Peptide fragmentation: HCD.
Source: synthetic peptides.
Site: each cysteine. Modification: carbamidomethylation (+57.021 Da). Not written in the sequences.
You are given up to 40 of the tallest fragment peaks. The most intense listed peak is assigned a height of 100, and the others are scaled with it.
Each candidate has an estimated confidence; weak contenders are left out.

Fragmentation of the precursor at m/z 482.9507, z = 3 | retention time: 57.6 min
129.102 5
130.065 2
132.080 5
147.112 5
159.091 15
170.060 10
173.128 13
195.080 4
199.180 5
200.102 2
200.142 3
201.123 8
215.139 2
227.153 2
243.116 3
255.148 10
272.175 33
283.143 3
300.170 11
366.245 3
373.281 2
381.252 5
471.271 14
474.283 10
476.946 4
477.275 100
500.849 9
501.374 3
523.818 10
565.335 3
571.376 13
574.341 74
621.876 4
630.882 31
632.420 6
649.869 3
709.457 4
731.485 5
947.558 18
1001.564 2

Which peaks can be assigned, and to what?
{"129.102": "y1-H2O", "147.112": "y1", "159.091": "immonium W", "173.128": "internal-TV-CO", "201.123": "internal-TV", "215.139": "internal-LT", "272.175": "a2", "300.170": "b2", "366.245": "y6++", "373.281": "y3", "474.283": "y8++", "476.946": "precursor-H2O+++", "477.275": "precursor-NH3+++", "501.374": "y4", "523.818": "y9++", "565.335": "y10-H2O++", "574.341": "y10++", "621.876": "y11-H2O++", "630.882": "y11++", "632.420": "y5", "731.485": "y6", "947.558": "y8"}

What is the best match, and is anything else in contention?
WLTVSEVMKLLK
Probability correct: 99%